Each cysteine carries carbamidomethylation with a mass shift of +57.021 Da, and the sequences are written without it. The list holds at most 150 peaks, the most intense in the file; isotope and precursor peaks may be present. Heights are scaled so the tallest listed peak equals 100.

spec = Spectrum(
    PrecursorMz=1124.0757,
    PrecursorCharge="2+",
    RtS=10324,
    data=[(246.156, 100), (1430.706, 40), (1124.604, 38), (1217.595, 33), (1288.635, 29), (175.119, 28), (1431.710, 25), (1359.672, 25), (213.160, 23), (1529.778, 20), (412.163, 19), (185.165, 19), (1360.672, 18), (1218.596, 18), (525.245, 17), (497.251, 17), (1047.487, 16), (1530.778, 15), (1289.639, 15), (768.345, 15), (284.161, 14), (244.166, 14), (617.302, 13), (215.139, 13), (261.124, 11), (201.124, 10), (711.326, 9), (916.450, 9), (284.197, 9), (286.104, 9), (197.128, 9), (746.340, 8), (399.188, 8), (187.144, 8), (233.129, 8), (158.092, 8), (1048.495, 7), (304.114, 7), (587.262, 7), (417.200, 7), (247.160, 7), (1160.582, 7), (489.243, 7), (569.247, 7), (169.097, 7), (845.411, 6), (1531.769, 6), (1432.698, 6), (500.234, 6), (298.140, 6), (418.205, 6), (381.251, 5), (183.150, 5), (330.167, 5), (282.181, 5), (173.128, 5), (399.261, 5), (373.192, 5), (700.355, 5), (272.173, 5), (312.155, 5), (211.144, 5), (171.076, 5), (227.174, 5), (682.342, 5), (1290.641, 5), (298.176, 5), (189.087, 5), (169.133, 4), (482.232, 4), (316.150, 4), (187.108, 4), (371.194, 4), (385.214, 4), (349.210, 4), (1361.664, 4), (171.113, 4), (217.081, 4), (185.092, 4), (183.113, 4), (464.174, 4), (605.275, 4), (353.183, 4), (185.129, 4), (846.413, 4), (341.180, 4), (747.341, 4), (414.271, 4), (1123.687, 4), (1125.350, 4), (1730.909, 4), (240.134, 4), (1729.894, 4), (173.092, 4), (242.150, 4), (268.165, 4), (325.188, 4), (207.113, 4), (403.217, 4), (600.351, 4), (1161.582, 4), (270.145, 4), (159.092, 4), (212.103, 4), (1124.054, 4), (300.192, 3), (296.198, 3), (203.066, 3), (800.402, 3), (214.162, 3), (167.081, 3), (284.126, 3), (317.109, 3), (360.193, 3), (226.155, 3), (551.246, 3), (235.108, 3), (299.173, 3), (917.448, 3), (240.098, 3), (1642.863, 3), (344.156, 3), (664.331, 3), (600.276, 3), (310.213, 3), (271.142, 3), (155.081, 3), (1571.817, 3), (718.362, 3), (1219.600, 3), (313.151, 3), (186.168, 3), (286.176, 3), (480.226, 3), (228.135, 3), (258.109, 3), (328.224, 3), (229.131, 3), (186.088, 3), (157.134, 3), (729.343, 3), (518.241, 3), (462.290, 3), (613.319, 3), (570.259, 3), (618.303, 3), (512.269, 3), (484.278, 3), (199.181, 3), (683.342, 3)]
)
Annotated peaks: 175.119 is y1, 246.156 is y2, 489.243 is y5, 617.302 is y6, 746.340 is y7, 845.411 is y8, 916.450 is y9, 1047.487 is y10, 1160.582 is y11, 1217.595 is y12, 1288.635 is y13, 1359.672 is y14, 1430.706 is y15, 1529.778 is y16, 1642.863 is y17, 1729.894 is y18, 189.087 is b2, 403.217 is b4, 518.241 is b5, 605.275 is b6, 718.362 is b7, 158.092 is y1-NH3, 229.131 is y2-NH3, 344.156 is y3-NH3, 600.276 is y6-NH3, 171.076 is b2-H2O, 284.161 is b3-H2O, 500.234 is b5-H2O, 587.262 is b6-H2O, 700.355 is b7-H2O, 171.113 is internal VA, 173.128 is internal SL-CO, 183.113 is internal SL-H2O, 185.165 is internal LV-CO, 187.144 is internal TL-CO, 197.128 is internal TL-H2O, 201.124 is internal SL, 203.066 is internal DS, 213.160 is internal LV, 215.139 is internal TL, 217.081 is internal TD, 240.098 is internal EQ-H2O, 242.150 is internal VAA, 258.109 is internal EQ, 271.142 is internal AAAG, 282.181 is internal SLV-H2O, 284.197 is internal LVA, 286.104 is internal TDS-H2O, 298.140 is internal DSL-H2O, 300.192 is internal SLV, 304.114 is internal TDS, 312.155 is internal LTD-H2O, 316.150 is internal DSL, 330.167 is internal LTD, 373.192 is internal AGIM, 417.200 is internal LTDS, 186.168 is internal LV-CO isotope, 214.162 is internal LV isotope, 247.160 is y2 isotope, 618.303 is y6 isotope, 747.341 is y7 isotope, 846.413 is y8 isotope, 917.448 is y9 isotope, 1048.495 is y10 isotope, 1161.582 is y11 isotope, 1218.596 is y12 isotope, 1219.600 is y12 2nd isotope, 1289.639 is y13 isotope, 1290.641 is y13 2nd isotope, 1360.672 is y14 isotope, 1361.664 is y14 2nd isotope, 1431.710 is y15 isotope, 1530.778 is y16 isotope, 1531.769 is y16 2nd isotope, 1730.909 is y18 isotope
Peptide call: STLTDSLVAAAGIMAVEQAGDAR
Reliability: 99%
Chemical formula: C93H159N27O35S; Monoisotopic mass: 2246.1213 Da; Explained intensity: 65%; Backbone bonds with an ion: 18 of 22; Precursor neutral mass: 2246.137 Da; Order not shown by the fragments: S1-T2, L3-T4, A19-D21

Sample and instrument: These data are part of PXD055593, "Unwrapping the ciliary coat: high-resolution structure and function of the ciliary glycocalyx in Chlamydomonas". The sample originates from Chlamydomonas reinhardtii. Recorded for this sample: strain: M32; genotype: wild type; material: isolated cilia. enzyme=trypsin. MS/MS on Q Exactive HF, fragmentation by HCD.